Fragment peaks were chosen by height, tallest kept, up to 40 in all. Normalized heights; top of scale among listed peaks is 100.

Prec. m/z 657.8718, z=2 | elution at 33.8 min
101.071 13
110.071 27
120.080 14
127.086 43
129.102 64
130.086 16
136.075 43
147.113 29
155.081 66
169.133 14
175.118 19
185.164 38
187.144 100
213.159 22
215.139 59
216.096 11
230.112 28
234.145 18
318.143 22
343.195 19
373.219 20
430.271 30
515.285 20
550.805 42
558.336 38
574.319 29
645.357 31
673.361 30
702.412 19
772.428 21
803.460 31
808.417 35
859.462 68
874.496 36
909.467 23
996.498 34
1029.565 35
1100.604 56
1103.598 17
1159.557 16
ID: TLAGLSVDGKPTR
Reliability: high
Other possibilities: none
Formula: C56H99N17O19
Precursor mass error: -1.0 ppm
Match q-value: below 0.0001
Observed mass: 1313.729 Da
Stretches of unproven order: T1-L2, G9-K10, P11-T12
Annotation:
101.071 13 ?
110.071 27 ?
120.080 14 ?
127.086 43 ?
129.102 64 ?
130.086 16 ?
136.075 43 ?
147.113 29 ?
155.081 66 ?
169.133 14 ?
175.118 19 y1+
185.164 38 ?
187.144 100 a2+
213.159 22 ?
215.139 59 b2+
216.096 11 ?
230.112 28 ?
234.145 18 ?
318.143 22 ?
343.195 19 b4+
373.219 20 y3+
430.271 30 ?
515.285 20 y10++
550.805 42 y11++
558.336 38 y5+
574.319 29 ?
645.357 31 ?
673.361 30 y6+
702.412 19 ?
772.428 21 y7+
803.460 31 ?
808.417 35 ?
859.462 68 y8+
874.496 36 ?
909.467 23 ?
996.498 34 ?
1029.565 35 y10+
1100.604 56 y11+
1103.598 17 ?
1159.557 16 ?
Another precursor seems to contribute: GPYSTYAGSPVSK (2+), giving y1+ 147.113, b2+ 155.081, y2+ 234.145, b3+ 318.143, y6+ 574.319, y7+ 645.357, y8+ 808.417, y9+ 909.467, y10+ 996.498, y11+ 1159.557

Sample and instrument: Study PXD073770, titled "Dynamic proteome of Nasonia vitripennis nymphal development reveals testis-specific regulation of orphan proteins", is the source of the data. The biological material was derived from Nasonia vitripennis. enzyme=trypsin. Tandem mass spectra were obtained on Q Exactive HF.